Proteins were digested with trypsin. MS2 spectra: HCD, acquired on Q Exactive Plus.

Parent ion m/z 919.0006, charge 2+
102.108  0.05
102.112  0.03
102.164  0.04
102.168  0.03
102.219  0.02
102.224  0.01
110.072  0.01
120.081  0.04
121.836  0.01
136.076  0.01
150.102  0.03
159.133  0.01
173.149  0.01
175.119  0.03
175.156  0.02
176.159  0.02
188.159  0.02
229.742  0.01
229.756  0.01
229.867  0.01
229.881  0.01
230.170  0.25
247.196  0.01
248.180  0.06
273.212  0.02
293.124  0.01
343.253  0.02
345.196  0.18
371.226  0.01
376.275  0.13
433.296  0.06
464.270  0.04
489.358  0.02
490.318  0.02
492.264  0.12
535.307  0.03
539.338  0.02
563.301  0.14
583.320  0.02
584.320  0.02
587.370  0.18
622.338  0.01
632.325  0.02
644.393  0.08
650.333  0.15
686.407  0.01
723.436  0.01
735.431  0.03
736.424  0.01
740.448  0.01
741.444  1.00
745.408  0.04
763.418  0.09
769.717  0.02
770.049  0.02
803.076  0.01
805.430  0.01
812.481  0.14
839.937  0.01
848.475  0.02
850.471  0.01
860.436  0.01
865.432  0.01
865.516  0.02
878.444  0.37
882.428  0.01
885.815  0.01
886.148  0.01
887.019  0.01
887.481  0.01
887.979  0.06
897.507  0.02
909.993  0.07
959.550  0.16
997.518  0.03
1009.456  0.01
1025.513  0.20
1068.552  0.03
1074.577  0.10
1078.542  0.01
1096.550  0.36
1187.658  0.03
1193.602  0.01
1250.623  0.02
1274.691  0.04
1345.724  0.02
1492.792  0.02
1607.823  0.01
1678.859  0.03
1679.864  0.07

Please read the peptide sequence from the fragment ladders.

Precursor m/z 919.0006 at 2+ works out to 1835.987 Da neutral mass.

y ladder as read from the C-terminus, with water plus a proton (19.018) as the base:
y1 376.275: +357.257 = K(+229.16)
y2 433.296: +57.021 = G
y3 490.318: +57.022 = G
y4 587.370: +97.052 = P
y5 644.393: +57.023 = G
y6 741.444: +97.051 = P
y7 812.481: +71.037 = A
y8 959.550: +147.069 = F
y9 1074.577: +115.027 = D
y10 1187.658: +113.081 = L/I
y11 1274.691: +87.033 = S
y12 1345.724: +71.033 = A
y13 1492.792: +147.068 = F
What is left from the last y ion to MH+: 344.20 = D with the terminal +229.16

Reading the b ions from the N-terminus, with a proton (1.007) as the start:
b1 345.196: +344.189 = D with the terminal +229.16
b2 492.264: +147.068 = F
b3 563.301: +71.037 = A
b4 650.333: +87.032 = S
b5 763.418: +113.085 = L/I
b6 878.444: +115.026 = D
b7 1025.513: +147.069 = F
b8 1096.550: +71.037 = A
b9 1193.602: +97.052 = P
b10 1250.623: +57.021 = G

The matched peptide is (tmt)-DFASIDFAPGPGGK(tmt), calculated mass 1835.982 Da. The steps do not tell L from I, so the letters chosen there are not shown by the ladders.

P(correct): 99%
Peak annotations: 120.081 is immonium F; 230.170 is whole tag; 345.196 is b1+; 376.275 is y1+; 433.296 is y2+; 464.270 is a2+; 490.318 is y3+; 492.264 is b2+; 535.307 is a3+; 563.301 is b3+; 587.370 is y4+; 622.338 is a4+; 632.325 is b4-H2O+; 644.393 is y5+; 650.333 is b4+; 741.444 is y6+; 745.408 is b5-H2O+; 763.418 is b5+; 812.481 is y7+; 860.436 is b6-H2O+; 878.444 is b6+; 909.993 is parent-H2O++; 959.550 is y8+; 997.518 is a7+; 1025.513 is b7+; 1068.552 is a8+; 1074.577 is y9+; 1078.542 is b8-H2O+; 1096.550 is b8+; 1187.658 is y10+; 1193.602 is b9+; 1250.623 is b10+; 1274.691 is y11+; 1345.724 is y12+; 1492.792 is y13+